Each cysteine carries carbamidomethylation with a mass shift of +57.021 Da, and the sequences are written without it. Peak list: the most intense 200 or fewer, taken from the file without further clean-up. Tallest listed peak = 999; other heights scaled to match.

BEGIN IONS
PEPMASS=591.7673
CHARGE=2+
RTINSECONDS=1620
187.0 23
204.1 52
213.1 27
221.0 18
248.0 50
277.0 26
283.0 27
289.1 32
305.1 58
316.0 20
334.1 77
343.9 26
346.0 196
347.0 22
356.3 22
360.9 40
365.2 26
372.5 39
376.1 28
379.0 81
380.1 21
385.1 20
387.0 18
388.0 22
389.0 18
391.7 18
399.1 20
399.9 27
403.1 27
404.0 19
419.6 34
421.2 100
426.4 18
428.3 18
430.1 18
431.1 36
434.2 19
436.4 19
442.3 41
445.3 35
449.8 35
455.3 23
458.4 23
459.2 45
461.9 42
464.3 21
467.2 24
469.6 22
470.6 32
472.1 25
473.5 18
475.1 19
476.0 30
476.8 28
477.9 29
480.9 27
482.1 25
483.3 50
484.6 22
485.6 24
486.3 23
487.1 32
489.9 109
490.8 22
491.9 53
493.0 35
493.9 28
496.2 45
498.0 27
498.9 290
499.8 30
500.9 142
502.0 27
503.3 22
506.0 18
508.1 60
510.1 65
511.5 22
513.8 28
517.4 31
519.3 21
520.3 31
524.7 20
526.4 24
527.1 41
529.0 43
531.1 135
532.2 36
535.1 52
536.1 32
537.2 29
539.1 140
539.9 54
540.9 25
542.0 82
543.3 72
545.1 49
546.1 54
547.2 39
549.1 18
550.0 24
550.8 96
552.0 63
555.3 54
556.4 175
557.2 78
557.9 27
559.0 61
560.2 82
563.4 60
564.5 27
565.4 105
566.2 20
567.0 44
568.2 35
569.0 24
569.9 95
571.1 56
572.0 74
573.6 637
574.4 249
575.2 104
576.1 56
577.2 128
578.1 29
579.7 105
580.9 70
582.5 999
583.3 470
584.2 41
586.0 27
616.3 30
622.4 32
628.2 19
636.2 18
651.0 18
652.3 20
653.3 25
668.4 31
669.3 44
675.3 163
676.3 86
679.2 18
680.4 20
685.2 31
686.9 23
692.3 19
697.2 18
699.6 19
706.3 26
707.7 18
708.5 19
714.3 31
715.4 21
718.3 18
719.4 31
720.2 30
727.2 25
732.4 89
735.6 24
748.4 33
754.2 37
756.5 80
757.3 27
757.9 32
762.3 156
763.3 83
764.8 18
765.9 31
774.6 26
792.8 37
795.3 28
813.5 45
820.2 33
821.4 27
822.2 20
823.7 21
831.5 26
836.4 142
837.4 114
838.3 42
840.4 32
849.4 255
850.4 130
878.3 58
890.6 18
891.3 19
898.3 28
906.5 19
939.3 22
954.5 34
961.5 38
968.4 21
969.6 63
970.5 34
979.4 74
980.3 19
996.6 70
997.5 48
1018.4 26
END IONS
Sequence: DAFSSSGPETGK
Chance of being right: 99%
Modifications: none | Calculated monoisotopic mass: 1181.5200 Da | Mass error: +0.0 ppm | Explained intensity: 26% | Backbone bonds with an ion: 7 of 11 | Order not fixed by the main ion series: D1-A2, S6-G7, P8-E9, G11-K12
Matched peaks:
204.1	y2
305.1	y3
531.1	y5
675.3	y7
762.3	y8
849.4	y9
498.9	y10++
334.1	b3
421.2	b4
652.3	b7
489.9	y10-H2O++
577.2	b6-H2O
1018.4	b11-H2O
582.5	precursor-H2O++
532.2	y5 13C
578.1	b6-H2O 13C
676.3	y7 13C
763.3	y8 13C
850.4	y9 13C

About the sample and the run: For digestion, trypsin was used. Fragmentation: CID. Fragment masses are of low resolution, good to about 0.5 m/z.